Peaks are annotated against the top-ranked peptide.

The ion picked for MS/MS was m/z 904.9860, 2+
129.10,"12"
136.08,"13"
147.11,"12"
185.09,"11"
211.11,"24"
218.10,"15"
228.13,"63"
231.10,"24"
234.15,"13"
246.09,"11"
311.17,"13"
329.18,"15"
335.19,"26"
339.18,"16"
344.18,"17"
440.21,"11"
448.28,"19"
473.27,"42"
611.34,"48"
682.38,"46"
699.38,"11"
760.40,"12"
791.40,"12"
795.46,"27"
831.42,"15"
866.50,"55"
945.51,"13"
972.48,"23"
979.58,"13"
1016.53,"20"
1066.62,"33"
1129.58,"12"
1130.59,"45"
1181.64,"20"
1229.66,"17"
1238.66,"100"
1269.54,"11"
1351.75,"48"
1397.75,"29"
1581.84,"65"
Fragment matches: {"y1-H2O": 129.10, "Y immonium": 136.08, "y1": 147.11, "b2-NH3": 211.11, "b2": 228.13, "internal-TE": 231.10, "y2": 234.15, "b3-H2O": 311.17, "b3": 329.18, "y3": 335.19, "internal-TEL": 344.18, "b4-H2O": 440.21, "y4": 448.28, "y5": 611.34, "y6": 682.38, "y7": 795.46, "y8": 866.50, "y9": 979.58, "y10": 1066.62, "y11": 1181.64, "y12": 1238.66, "y13": 1351.75, "y15": 1581.84}
Sequences that fit: {"VQTELGDSIALAYLTSK": "99%"}
Monoisotopic mass: 1807.9567 Da
Share of listed intensity explained: 70%
Bonds covered: 15 of 16
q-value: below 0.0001
Observed mass: 1807.957 Da

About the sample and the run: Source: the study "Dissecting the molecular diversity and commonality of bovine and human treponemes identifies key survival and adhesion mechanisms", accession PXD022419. The sample: organism: Treponema phagedenis; material: cell pellet. The protease used was trypsin. Instrument | Q Exactive.